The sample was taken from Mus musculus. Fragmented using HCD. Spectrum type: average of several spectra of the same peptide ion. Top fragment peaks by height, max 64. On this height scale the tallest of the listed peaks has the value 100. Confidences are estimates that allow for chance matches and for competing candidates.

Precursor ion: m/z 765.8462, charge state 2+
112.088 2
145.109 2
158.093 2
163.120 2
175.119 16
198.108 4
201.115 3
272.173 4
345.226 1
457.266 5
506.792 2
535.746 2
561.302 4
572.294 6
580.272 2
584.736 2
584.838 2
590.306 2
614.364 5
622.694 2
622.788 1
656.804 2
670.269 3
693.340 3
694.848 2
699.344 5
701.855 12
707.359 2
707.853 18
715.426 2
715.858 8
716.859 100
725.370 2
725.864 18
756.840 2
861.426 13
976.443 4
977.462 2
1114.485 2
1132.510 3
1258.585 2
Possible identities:
  [+144.1021]-RS[+79.9663]SDSC[+57.0215]PATAVR [55%]
  [+144.1021]-RSS[+79.9663]DSC[+57.0215]PATAVR [45%]
Too few site-determining ions to place the modification firmly.
Peak labels, taking the likeliest candidate: 716.859 [precursor-H3PO4++]; 175.119 [y1]; 861.426 [y8]; 572.294 [b4-H3PO4]; 614.364 [y6]; 457.266 [b3-H3PO4]; 1132.510 [y11-H3PO4]; 670.269 [b4]; 756.840 [precursor-H2O++]; 145.109 [cleaved tag]; 584.736 [b9-H2O++]; 580.272 [b10-H3PO4++]; 158.093 [y1-NH3]; 112.088 [imm R-NH3]; 345.226 [y3]